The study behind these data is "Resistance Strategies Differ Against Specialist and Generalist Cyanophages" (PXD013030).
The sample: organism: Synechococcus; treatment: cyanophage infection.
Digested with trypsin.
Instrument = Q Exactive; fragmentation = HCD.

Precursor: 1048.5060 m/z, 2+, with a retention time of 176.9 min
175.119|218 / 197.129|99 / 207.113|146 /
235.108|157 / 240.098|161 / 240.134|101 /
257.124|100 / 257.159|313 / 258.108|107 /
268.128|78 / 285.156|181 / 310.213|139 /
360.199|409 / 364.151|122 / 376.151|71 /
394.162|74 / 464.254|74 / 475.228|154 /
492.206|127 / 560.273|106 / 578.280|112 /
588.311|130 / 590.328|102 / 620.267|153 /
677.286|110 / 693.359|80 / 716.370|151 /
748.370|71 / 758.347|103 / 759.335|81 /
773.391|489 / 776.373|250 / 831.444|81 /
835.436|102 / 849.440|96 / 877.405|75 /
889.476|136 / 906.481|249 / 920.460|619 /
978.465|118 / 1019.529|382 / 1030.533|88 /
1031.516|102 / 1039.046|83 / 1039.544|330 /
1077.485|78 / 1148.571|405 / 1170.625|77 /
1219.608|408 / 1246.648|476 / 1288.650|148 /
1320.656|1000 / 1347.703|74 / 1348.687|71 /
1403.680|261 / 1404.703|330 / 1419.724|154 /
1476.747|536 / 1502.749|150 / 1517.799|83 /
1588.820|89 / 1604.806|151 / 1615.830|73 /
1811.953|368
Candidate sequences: {"SFEQQGVTAEVFGGALDGQR": "99%"}
Chemical formula: C90H138N26O32 | Backbone bonds with an ion: 16 of 19 | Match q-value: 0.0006 | Precursor neutral mass: 2094.997 Da | Termini: one end was not made by the enzyme
Ions assigned: y1 = 175.119, y3 = 360.199, y4 = 475.228, y5 = 588.311, y7 = 716.370, y8 = 773.391, y9 = 920.460, y10 = 1019.529, y11 = 1148.571, y12 = 1219.608, y13 = 1320.656, y14 = 1419.724, y15 = 1476.747, y16 = 1604.806, b2 = 235.108, b3 = 364.151, b4 = 492.206, b5 = 620.267, b6 = 677.286, b8 = 877.405, b10 = 1077.485, b7-H2O = 758.347, b7-NH3 = 759.335, a2 = 207.113, int EQ-H2O = 240.098, int QQ = 257.124, int EQ = 258.108, int QGV = 285.156